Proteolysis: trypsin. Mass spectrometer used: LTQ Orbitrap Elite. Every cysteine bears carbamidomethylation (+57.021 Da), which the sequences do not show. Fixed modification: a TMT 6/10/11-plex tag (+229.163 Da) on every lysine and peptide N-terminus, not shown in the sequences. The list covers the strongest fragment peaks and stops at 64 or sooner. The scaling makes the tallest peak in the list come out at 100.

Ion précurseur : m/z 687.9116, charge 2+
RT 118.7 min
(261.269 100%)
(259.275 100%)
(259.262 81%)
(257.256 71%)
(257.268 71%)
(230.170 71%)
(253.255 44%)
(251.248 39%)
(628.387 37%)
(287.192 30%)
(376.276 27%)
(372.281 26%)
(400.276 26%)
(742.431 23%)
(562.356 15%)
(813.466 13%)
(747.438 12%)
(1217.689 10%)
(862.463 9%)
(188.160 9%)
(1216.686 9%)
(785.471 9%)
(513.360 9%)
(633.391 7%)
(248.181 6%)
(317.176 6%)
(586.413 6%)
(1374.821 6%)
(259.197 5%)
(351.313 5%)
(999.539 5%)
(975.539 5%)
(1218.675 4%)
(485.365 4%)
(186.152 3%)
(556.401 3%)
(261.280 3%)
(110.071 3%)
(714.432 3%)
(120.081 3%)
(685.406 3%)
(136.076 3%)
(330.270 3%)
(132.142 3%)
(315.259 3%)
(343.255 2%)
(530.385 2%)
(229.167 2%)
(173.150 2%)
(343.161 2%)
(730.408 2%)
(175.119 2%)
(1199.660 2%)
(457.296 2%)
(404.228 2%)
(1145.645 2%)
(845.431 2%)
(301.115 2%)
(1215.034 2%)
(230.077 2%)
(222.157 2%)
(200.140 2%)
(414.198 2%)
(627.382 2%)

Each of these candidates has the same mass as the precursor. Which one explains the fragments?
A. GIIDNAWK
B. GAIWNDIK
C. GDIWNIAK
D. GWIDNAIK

Final answer: A, GIIDNAWK. In terms of matched b and y ions, the counts are 13 for A, 3 for B, 3 for C and 3 for D.

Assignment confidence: firm, 99%
Interpreted peaks:
tag ion	230.170
a1	259.197
b1	287.192
internal DNA	301.115
internal IDN	343.161
a2	372.281
y1	376.276
b2	400.276
internal IDNA	414.198
a3	485.365
b3	513.360
y2	562.356
b4	628.387
y3	633.391
a5	714.432
y4-NH3	730.408
b5	742.431
y4	747.438
a6	785.471
b6	813.466
y5-NH3	845.431
y5	862.463
y6	975.539
b7	999.539
precursor	1374.821